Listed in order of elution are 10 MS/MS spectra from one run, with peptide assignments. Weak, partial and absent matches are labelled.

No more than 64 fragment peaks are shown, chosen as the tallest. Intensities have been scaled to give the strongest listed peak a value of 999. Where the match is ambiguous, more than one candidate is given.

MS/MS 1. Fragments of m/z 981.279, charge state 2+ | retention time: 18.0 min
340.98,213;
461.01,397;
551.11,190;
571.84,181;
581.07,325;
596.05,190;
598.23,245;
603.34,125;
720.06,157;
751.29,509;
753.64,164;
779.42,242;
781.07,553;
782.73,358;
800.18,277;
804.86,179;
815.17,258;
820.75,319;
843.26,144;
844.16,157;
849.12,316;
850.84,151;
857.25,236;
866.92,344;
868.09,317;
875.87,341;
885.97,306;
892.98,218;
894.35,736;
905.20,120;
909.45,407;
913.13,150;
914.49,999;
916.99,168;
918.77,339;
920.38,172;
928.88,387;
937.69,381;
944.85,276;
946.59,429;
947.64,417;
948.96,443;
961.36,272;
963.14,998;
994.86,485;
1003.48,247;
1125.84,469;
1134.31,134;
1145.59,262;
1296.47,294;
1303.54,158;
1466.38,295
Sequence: unidentified
Neutral mass: 1960.543 Da

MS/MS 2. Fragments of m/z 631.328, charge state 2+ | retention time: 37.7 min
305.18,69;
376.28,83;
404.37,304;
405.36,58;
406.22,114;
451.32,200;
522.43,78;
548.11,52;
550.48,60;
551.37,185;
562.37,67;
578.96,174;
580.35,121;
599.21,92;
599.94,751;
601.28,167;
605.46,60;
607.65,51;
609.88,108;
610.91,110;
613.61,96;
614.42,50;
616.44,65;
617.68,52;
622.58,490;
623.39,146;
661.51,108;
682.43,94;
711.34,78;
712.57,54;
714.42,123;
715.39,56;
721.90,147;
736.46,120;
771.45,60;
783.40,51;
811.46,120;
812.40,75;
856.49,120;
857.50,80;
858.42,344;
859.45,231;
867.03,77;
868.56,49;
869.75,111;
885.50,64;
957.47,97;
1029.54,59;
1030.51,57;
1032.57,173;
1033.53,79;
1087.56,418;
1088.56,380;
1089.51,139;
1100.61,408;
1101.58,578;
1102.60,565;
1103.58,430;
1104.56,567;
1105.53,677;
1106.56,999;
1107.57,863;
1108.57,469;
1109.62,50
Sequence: [TMTpro]-VFYGNSDR
Conf.: fairly confident, 90%
Bond coverage: 6 of 7
From protein: Retinoschisin (RS1, O15537)
Neutral mass: 1260.641 Da
Assigned peaks:
* 376.28 = a1
* 404.37 = b1
* 405.36 = b1 isotope
* 548.11 = y5
* 551.37 = b2
* 622.58 = p-H2O++
* 711.34 = y6
* 714.42 = b3
* 715.39 = b3 isotope
* 771.45 = b4
* 858.42 = y7
* 859.45 = y7 isotope
* 868.56 = b5-NH3
* 885.50 = b5
* 1087.56 = b7

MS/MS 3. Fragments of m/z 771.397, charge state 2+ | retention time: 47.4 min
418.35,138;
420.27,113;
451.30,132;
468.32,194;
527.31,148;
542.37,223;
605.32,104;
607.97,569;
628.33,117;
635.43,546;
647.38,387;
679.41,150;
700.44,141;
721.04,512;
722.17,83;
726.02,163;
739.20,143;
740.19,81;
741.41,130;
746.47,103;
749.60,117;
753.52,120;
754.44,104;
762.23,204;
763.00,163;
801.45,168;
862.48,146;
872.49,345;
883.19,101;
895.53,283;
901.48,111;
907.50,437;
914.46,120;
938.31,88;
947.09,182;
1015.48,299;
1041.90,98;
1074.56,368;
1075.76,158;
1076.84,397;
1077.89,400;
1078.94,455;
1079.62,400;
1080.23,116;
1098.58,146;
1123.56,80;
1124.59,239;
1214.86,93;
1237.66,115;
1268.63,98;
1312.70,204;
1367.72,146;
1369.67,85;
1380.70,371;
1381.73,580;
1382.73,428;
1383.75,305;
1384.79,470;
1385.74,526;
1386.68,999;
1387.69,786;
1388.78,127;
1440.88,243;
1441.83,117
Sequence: [TMTpro]-YC[Carbamidomethyl]IC[Carbamidomethyl]NPGVVR
Conf.: fairly confident, 90%
Bond coverage: 7 of 9
From protein: IQ motif and SEC7 domain-containing protein 1 (IQSEC1, Q6DN90)
Neutral mass: 1540.779 Da
Assigned peaks:
* 468.32 = b1
* 527.31 = y5
* 628.33 = b2
* 741.41 = b3
* 762.23 = p-H2O++
* 801.45 = y7
* 901.48 = b4
* 914.46 = y8
* 1015.48 = b5
* 1074.56 = y9
* 1075.76 = y9 isotope
* 1268.63 = b8
* 1367.72 = b9

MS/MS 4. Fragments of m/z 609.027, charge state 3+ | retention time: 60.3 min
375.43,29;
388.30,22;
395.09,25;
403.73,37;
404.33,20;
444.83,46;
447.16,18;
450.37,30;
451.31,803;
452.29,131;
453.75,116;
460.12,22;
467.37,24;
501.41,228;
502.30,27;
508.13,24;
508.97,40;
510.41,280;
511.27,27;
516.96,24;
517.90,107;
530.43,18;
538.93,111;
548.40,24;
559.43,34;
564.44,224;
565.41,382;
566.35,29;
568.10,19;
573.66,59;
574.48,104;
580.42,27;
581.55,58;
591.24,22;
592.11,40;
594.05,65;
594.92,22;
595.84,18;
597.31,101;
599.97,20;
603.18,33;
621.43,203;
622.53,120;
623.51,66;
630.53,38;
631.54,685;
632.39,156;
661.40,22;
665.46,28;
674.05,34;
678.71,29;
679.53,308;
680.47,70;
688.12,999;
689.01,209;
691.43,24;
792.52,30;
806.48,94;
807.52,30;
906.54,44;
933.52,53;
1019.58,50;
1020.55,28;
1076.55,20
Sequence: [TMTpro]-GSLENTLGQGLK[TMTpro]
Conf.: confident, 99%
Bond coverage: 7 of 11
From protein: Peripherin-2 (PRPH2, P23942)
Neutral mass: 1824.059 Da
Assigned peaks:
* 451.31 = y1
* 452.29 = y1 isotope
* 453.75 = b6++
* 501.41 = b7-H2O++
* 510.41 = b7++
* 538.93 = b8++
* 564.44 = y2
* 621.43 = y3
* 631.54 = b10++
* 688.12 = b11++
* 691.43 = b4
* 806.48 = y5
* 807.52 = y5 isotope
* 906.54 = b6
* 1019.58 = b7
* 1076.55 = b8

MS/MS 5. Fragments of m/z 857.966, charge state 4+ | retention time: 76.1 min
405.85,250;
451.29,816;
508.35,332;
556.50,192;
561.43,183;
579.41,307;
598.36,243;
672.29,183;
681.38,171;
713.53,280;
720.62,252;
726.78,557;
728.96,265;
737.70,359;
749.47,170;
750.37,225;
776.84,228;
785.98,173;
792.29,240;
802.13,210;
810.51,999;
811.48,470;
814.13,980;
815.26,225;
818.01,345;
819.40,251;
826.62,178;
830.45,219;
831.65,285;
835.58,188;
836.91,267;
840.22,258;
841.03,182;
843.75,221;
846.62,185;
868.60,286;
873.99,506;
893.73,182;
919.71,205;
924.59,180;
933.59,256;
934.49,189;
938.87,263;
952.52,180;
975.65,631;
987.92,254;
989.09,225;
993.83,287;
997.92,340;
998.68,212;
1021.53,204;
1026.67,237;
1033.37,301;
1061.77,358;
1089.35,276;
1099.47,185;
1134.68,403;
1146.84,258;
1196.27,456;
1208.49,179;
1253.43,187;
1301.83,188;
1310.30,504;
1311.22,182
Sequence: unidentified
Neutral mass: 3427.835 Da

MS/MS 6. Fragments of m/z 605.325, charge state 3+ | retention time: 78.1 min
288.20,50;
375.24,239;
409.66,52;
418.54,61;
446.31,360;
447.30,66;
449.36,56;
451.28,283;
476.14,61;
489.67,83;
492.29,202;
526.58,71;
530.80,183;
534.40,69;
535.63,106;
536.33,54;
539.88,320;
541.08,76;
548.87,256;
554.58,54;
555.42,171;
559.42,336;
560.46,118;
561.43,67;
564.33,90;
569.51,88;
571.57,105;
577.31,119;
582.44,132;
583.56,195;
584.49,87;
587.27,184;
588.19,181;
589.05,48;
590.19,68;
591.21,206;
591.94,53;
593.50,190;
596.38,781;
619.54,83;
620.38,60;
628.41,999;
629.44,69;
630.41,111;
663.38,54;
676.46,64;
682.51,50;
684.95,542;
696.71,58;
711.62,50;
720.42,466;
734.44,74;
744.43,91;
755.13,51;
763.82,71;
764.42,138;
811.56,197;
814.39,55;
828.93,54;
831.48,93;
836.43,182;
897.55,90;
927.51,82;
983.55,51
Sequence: [TMTpro]-SIDSEFSNAIASIR
Conf.: confident, 99%
Bond coverage: 8 of 13
From protein: Delta and Notch-like epidermal growth factor-related receptor (DNER, Q8NFT8)
Neutral mass: 1812.953 Da
Assigned peaks:
* 288.20 = y2
* 375.24 = y3
* 446.31 = y4
* 447.30 = y4 isotope
* 489.67 = y9++
* 559.42 = y5
* 560.46 = y5 isotope
* 619.54 = b9-H2O++
* 628.41 = b9++
* 630.41 = y6
* 684.95 = b10++
* 720.42 = b11++
* 744.43 = y7
* 811.56 = b13-H2O++
* 831.48 = y8
* 836.43 = b5
* 983.55 = b6

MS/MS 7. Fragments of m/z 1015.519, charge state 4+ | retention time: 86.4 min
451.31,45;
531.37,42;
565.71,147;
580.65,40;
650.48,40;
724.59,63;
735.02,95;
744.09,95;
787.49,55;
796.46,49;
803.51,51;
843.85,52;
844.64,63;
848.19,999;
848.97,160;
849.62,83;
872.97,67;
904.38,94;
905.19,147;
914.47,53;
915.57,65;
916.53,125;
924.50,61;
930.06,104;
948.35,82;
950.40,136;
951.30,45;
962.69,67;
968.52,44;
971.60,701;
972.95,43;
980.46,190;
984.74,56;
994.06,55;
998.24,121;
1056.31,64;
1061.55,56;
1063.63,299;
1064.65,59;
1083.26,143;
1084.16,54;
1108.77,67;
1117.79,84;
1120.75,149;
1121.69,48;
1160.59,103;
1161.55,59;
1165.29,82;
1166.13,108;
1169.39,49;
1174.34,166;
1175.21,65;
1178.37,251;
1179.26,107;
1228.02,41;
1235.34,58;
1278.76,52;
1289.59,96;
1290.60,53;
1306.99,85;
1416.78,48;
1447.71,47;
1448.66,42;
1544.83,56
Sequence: [TMTpro]-STYEEFVEGTGSLDEDTSLPEGLK[TMTpro]DWNK[TMTpro]
Conf.: confident, 99%
Bond coverage: 12 of 27
From protein: Mitochondrial inner membrane m-AAA protease component AFG3L2 (AFG3L2, Q9Y4W6)
Neutral mass: 4058.047 Da
Assigned peaks:
* 451.31 = y1
* 735.02 = y7++
* 848.19 = y9++
* 914.47 = b5
* 948.35 = y11++
* 1056.31 = y13++
* 1061.55 = b6
* 1083.26 = b17++
* 1117.79 = b18-H2O++
* 1120.75 = y14++
* 1160.59 = b7
* 1161.55 = b7 isotope
* 1174.34 = b19-H2O++
* 1178.37 = y15++
* 1289.59 = b8
* 1290.60 = b8 isotope
* 1306.99 = y18++
* 1447.71 = b10
* 1448.66 = b10 isotope

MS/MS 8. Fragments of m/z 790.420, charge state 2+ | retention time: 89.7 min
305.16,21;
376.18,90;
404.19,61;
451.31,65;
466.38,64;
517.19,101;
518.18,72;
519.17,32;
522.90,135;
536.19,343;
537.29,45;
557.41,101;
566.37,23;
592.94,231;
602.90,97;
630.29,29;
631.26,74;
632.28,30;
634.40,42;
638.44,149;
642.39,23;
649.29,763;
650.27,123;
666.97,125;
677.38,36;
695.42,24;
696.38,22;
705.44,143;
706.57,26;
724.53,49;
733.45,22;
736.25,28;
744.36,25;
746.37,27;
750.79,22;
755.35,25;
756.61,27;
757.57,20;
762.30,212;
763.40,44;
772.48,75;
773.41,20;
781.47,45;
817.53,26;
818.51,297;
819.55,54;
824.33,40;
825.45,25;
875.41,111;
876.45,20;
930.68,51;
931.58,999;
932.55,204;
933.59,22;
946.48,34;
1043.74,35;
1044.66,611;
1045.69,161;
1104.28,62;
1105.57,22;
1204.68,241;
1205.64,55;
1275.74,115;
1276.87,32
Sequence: [TMTpro]-TDLALILC[Carbamidomethyl]AGDN
Conf.: confident, 99%
Bond coverage: 7 of 11
From protein: Calbindin (CALB1, P05937)
Neutral mass: 1578.825 Da
Assigned peaks:
* 305.16 = y3
* 376.18 = y4
* 536.19 = y5
* 537.29 = y5 isotope
* 631.26 = y6-H2O
* 634.40 = b3
* 649.29 = y6
* 650.27 = y6 isotope
* 677.38 = a4
* 705.44 = b4
* 706.57 = b4 isotope
* 744.36 = y7-H2O
* 762.30 = y7
* 763.40 = y7 isotope
* 781.47 = p-H2O++
* 818.51 = b5
* 819.55 = b5 isotope
* 875.41 = y8
* 876.45 = y8 isotope
* 931.58 = b6
* 932.55 = b6 isotope
* 946.48 = y9
* 1044.66 = b7
* 1045.69 = b7 isotope
* 1204.68 = b8
* 1205.64 = b8 isotope
* 1275.74 = b9
* 1276.87 = b9 isotope

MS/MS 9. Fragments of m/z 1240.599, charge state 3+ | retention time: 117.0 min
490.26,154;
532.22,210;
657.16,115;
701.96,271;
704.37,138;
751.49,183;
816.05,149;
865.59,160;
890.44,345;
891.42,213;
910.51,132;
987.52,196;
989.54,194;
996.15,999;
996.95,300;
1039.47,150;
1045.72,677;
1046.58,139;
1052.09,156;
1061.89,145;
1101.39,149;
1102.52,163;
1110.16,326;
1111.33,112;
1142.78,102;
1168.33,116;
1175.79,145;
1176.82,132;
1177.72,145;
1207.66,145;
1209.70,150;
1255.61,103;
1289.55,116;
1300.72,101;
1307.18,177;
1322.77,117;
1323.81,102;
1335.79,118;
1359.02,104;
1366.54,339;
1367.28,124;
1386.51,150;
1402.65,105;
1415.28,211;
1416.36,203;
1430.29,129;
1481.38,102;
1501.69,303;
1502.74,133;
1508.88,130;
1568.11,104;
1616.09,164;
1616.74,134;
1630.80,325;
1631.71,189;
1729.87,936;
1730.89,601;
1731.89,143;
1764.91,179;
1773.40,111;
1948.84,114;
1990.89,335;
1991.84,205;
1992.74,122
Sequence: [TMTpro]-FSGTNVETDFVEVPSQM[Oxidation]LENWVWDVDSLR
Conf.: fairly confident, 90%
Bond coverage: 13 of 28
From protein: Neurolysin, mitochondrial (NLN, Q9BYT8)
Neutral mass: 3718.775 Da
Assigned peaks:
* 490.26 = y4
* 701.96 = b10++
* 704.37 = y6
* 751.49 = b11++
* 816.05 = b12++
* 865.59 = b13++
* 890.44 = y7
* 891.42 = y7 isotope
* 910.51 = b6
* 989.54 = y8
* 996.15 = y16++
* 1039.47 = b7
* 1045.72 = y17++
* 1110.16 = y18++
* 1142.78 = b18-H2O++
* 1255.61 = b9
* 1289.55 = y10
* 1366.54 = b21++
* 1402.65 = b10
* 1501.69 = b11
* 1502.74 = b11 isotope
* 1508.88 = b23++
* 1616.09 = b25++
* 1630.80 = b12
* 1631.71 = b12 isotope
* 1729.87 = b13
* 1730.89 = b13 isotope
* 1773.40 = b28++
* 1990.89 = y16
* 1991.84 = y16 isotope

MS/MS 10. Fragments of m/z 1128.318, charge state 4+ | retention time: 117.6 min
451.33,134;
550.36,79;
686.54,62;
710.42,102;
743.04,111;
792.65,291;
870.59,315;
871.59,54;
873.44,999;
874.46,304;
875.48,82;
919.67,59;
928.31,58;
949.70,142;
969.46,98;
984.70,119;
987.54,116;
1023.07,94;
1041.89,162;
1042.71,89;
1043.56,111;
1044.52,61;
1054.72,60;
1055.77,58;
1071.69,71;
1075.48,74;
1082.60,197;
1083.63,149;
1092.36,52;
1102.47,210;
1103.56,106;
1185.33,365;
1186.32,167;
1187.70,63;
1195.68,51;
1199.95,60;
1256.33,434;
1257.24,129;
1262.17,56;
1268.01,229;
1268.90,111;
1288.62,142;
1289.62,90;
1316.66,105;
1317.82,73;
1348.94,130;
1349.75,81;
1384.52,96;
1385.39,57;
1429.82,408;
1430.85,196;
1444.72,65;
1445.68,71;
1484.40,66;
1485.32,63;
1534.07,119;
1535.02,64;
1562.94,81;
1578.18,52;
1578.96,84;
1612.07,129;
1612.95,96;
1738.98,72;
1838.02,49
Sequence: [TMTpro]-IQAEHSESGQLVGVDLNTGEPMVAAEVGVWDNYC[Carbamidomethyl]VK[TMTpro]
Conf.: confident, 99%
Bond coverage: 19 of 35
From protein: T-complex protein 1 subunit zeta (CCT6A, P40227)
Neutral mass: 4509.243 Da
Assigned peaks:
* 451.33 = y1
* 550.36 = y2
* 686.54 = b10++
* 710.42 = y3
* 743.04 = b11++
* 792.65 = b12++
* 870.59 = b14++
* 873.44 = y4
* 874.46 = y4 isotope
* 969.46 = y5-H2O
* 984.70 = b16++
* 987.54 = y5
* 1023.07 = y15++
* 1082.60 = b7-NH3
* 1083.63 = b7-NH3 isotope
* 1092.36 = b18++
* 1102.47 = y6
* 1103.56 = y6 isotope
* 1185.33 = b20++
* 1288.62 = y7
* 1289.62 = y7 isotope
* 1348.94 = b23++
* 1384.52 = b24++
* 1444.72 = y9
* 1445.68 = y9 isotope
* 1484.40 = b26++
* 1534.07 = b27++
* 1612.07 = b29++
* 1838.02 = b15-NH3

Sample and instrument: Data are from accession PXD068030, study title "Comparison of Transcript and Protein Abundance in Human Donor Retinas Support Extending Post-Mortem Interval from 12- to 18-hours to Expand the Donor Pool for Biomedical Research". Sample from Homo sapiens. Recorded for this sample: material: retina (macular punch inferior to fovea); mixed in multiplex: post-mortem interval 12 h and 18 h, 7 donors; fraction: high pH fraction 26% acetonitrile. The enzyme used for digestion was trypsin. Fragmentation was carried out by CID, with Orbitrap Eclipse as the instrument. Fragment tolerance: 0.5 m/z.